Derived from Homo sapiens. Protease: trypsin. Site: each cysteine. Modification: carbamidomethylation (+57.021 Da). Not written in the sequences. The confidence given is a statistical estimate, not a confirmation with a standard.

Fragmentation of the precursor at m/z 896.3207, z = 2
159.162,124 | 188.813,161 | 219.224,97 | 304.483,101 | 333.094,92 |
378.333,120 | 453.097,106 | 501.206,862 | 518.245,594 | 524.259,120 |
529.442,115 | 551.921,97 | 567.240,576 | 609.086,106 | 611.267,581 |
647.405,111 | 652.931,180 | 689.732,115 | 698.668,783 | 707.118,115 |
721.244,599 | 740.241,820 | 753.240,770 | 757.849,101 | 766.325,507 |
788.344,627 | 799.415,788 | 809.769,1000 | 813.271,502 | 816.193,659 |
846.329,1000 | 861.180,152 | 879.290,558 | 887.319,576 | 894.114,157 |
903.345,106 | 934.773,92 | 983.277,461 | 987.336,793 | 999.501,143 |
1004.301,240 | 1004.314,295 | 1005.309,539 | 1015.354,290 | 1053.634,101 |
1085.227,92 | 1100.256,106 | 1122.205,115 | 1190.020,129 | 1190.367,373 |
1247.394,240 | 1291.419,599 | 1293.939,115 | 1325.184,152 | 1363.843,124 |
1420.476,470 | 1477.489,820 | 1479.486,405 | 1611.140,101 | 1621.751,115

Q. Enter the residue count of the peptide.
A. A total of 13 residues.

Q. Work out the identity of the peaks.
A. y_5 = 518.25; y_7 +Y[+79.9663]Y[+79.9663] = 1004.30; y_8 +W = 1190.37; y_9 +T = 1291.42; y_10 +E = 1420.48; y_11 +G = 1477.49; b_4 = 501.21; b_6 +TW = 788.34; prec-18^2 = 887.32

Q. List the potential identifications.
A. WQGETWY[+79.9663]Y[+79.9663]GPCGK (99%)

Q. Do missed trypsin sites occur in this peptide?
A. It has none.

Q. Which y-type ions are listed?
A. y5, y7, y8, y9, y10 and y11.